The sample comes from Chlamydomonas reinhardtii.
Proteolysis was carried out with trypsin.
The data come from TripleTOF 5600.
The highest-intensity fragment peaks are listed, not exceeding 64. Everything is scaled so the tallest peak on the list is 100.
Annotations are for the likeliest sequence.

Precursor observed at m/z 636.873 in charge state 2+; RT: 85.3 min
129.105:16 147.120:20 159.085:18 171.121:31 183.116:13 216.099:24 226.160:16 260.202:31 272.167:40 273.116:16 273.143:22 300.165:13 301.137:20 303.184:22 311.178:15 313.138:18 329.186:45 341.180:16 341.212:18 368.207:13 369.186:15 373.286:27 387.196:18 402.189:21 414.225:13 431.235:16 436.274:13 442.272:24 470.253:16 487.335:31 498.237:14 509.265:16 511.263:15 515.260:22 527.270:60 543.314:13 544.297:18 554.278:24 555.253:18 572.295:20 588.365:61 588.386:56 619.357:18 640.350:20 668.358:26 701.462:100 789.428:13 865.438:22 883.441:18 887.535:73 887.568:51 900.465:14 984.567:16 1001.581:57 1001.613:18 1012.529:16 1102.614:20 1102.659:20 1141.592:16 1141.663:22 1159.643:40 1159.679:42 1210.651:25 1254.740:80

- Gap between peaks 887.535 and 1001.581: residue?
  The gap equals 114.046 and corresponds to asparagine (N), which has a residue mass of 114.043.

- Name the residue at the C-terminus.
  Lysine (K)

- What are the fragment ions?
  260.202 [y2 +LK], 373.286 [y3 +L], 588.365 [y5 +TN], 701.462 [y6 +I], 887.535 [y7 +W], 1001.581 [y8 +N], 1102.614 [y9 +T], 1159.643 [y10 +G], 900.465 [b8], 984.567 [y8-17], 554.278 [b5-18], 555.253 [b5-17], 883.441 [b8-17], 515.260 [internal TNWI]

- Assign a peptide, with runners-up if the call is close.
  IGTNWITNLLK
ID confidence: 99%

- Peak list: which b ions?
  b8.

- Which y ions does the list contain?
  y2, y3, y5, y6, y7, y8, y9 and y10.

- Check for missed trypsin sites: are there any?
  No missed cleavages.